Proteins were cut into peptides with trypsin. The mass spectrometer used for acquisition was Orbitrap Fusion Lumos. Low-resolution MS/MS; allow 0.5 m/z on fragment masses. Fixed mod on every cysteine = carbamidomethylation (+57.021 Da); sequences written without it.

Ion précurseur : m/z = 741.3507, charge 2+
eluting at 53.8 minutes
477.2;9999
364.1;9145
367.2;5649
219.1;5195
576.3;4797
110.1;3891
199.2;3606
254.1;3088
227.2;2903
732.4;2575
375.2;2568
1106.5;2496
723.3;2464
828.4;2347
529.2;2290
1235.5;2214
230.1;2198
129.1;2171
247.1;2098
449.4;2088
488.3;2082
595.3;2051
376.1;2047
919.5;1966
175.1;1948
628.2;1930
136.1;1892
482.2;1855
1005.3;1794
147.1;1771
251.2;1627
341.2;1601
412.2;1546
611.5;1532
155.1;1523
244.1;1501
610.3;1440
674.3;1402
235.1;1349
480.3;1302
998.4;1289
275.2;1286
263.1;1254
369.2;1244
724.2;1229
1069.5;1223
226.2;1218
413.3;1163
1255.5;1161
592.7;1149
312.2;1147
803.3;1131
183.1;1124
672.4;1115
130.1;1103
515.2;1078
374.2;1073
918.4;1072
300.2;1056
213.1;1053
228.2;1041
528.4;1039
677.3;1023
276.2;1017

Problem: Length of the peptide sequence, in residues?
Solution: The peptide is 12 residues long.

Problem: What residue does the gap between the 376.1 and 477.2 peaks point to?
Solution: The interval measures 101.1 and matches threonine (T), residue mass 101.0.

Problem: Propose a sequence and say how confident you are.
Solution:
1) M(ox)VETSDEWIVTR (99%)

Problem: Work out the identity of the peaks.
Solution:
175.1,y1
219.1,a2
247.1,b2
276.2,y2
375.2,y3
376.1,b3
477.2,b4
488.3,y4
674.3,y5
732.4,p-H2O++
803.3,y6
918.4,y7
1005.3,y8
1106.5,y9
1235.5,y10

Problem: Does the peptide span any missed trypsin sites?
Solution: None were missed.

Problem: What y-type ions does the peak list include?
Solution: y1, y2, y3, y4, y5, y6, y7, y8, y9 and y10.

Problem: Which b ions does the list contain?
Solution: b2, b3 and b4.